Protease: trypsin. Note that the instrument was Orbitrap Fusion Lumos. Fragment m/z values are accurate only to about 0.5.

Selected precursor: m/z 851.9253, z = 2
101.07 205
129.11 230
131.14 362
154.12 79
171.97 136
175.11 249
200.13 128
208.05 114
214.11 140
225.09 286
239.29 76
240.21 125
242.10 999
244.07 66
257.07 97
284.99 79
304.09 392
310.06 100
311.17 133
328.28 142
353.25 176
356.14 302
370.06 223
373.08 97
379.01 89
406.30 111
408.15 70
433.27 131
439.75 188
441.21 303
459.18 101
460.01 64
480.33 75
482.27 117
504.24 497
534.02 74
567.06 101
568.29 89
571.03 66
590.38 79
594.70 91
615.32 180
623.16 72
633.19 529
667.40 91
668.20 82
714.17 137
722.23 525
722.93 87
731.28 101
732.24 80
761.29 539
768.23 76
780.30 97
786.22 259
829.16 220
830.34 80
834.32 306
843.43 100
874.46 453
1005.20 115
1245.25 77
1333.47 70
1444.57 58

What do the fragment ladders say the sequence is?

Precursor m/z 851.9253, charge 2+, neutral mass 1701.836 Da.

The y series goes from the C-terminus, and its starting value is water plus a proton (19.018):
y1 175.11: +156.09 = R
y2 304.09: +128.98 = E
y3 433.27: +129.18 = E
y4 504.24: +70.97 = A
y5 633.19: +128.95 = E
y6 761.29: +128.10 = K/Q
y7 874.46: +113.17 = L/I
y? 1333.47: +459.01 = a gap, not read here
Subtract the last y ion from the whole peptide (MH+): 369.37 = a gap, not read here

b ions, from the N-terminus, starting at a proton (1.007):
b2 242.10: +241.09 = a gap (could be K/Q + L/I, in either order)
b3 370.06: +127.96 = K/Q
b4 441.21: +71.15 = A

Between the cleavages of b 441.21 and y 874.46, by the precursor mass: 388.18 = a gap, not read here

Putting the steps together: <gap 241.09>(K/Q)A<gap 388.18>L(K/Q)EAEER. This is not a full sequence. L is written for L/I.

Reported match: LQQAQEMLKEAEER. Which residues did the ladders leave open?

241.09 = LQ (calculated 241.143)
388.18 = QEM (calculated 388.142)
The whole peptide comes to 1701.836 Da, against 1701.836 measured.

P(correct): 99%
Peak identities: 175.11 (y1); 304.09 (y2); 433.27 (y3); 504.24 (y4); 633.19 (y5); 761.29 (y6); 874.46 (y7); 1333.47 (y11); 667.40 (y11²⁺); 731.28 (y12²⁺); 242.10 (b2); 370.06 (b3); 441.21 (b4); 615.32 (y5-H2O); 1444.57 (y12-NH3); 225.09 (b2-NH3); 353.25 (b3-NH3); 214.11 (a2)